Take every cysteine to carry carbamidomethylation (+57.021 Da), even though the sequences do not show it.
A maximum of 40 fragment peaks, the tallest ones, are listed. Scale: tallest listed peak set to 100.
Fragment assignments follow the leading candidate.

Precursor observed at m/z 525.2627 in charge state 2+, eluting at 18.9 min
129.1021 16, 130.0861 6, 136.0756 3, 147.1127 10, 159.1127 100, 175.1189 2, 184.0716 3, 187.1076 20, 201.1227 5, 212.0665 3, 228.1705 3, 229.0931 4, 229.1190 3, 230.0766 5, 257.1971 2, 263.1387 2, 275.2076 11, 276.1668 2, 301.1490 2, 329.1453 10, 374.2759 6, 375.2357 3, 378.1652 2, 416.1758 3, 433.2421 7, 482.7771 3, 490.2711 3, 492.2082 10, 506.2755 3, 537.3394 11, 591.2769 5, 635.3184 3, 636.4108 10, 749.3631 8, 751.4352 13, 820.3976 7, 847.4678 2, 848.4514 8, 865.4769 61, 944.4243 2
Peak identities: y1-H2O (129.1021), y1-NH3 (130.0861), y1 (147.1127), a2 (201.1227), b2 (229.1190), y4 (490.2711)
Proposed peptide: VETETPVM[Oxidation]K (fairly confident)
Modified residues: oxidation on M8
Protein match: Vitellogenin domain-containing protein (pum2, A0A8C4GTF6)
Position in protein: 2435-2443
Organism: Dicentrarchus labrax
Observed mass: 1048.511 Da
Order taken from the database: V1-E2, T3-T5, P6-M8

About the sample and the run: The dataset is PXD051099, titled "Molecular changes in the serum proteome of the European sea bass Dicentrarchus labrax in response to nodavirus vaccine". The sample was obtained from Dicentrarchus labrax. Conditions of this sample: material: blood serum. Digestion enzyme: trypsin. The peptides were measured on Orbitrap Exploris 480.